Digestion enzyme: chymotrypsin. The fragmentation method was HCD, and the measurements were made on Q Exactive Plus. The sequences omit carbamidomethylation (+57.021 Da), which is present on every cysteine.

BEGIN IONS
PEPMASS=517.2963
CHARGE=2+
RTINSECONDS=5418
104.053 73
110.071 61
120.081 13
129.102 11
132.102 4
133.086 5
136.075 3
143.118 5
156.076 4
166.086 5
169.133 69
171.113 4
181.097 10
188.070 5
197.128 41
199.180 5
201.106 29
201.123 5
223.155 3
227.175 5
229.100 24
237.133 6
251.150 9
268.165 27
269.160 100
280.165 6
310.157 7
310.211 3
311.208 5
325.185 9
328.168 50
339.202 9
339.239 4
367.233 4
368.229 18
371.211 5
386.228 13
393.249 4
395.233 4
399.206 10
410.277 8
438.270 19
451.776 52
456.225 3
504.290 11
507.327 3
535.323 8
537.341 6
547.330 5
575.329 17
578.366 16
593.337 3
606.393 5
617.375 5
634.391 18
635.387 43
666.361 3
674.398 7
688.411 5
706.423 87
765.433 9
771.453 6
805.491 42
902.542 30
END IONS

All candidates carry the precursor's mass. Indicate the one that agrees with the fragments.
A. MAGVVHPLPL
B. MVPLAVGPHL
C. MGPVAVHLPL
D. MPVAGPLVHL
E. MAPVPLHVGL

D, MPVAGPLVHL.

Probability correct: 99%
Fragment annotation:
104.05  imm. M
110.07  imm. H
132.10  y1
143.12  int(VA-CO)
169.13  int(PV-CO)
171.11  int(VA)
197.13  int(PV)
201.11  a2
229.10  b2
237.13  int(VH)
251.15  y2-H2O
268.17  int(PVA)
269.16  y2
310.16  b3-H2O
310.21  int(PLV)
325.19  int(PVAG)
328.17  b3
339.20  int(AGPL)
367.23  int(GPLV)
368.23  y3
371.21  a4
399.21  b4
451.78  y9++
456.23  b5
535.32  int(PVAGPL)
578.37  y5
635.39  y6
666.36  b7
706.42  y7
765.43  b8
805.49  y8
902.54  y9